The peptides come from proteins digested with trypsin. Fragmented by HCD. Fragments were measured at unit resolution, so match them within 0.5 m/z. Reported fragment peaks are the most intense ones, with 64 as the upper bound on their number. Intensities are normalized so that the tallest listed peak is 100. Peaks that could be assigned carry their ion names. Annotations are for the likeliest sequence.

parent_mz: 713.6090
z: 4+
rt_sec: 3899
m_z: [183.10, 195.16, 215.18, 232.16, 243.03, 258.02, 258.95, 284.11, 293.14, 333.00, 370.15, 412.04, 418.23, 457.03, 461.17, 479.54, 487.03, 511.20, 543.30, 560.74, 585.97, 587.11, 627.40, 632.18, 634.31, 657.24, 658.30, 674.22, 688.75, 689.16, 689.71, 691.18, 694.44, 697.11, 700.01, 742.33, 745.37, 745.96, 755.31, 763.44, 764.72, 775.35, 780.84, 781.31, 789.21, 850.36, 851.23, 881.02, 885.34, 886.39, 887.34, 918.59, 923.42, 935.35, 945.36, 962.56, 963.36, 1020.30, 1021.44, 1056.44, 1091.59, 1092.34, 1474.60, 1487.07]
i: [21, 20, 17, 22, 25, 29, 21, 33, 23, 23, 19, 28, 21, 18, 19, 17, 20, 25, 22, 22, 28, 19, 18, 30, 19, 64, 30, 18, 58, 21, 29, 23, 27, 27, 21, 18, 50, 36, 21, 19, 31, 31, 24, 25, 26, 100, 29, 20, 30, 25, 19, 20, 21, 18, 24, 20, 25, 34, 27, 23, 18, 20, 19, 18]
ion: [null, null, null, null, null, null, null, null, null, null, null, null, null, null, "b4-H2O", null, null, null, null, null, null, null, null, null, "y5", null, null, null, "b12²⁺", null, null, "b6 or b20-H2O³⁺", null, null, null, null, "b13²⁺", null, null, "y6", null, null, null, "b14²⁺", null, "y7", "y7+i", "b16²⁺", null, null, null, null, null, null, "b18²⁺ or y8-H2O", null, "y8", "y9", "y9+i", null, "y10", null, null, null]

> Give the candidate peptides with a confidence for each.
VNKHPDPTTLC[+57.0215]LIAAEAGLSEEETQK 0.99

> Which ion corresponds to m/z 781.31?
m/z 781.31 is due to b14²⁺, that is, the first 14 residues (VNKHPDPTTLCLIA), charge 2+.

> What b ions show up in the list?
b12, b13, b14 and b16.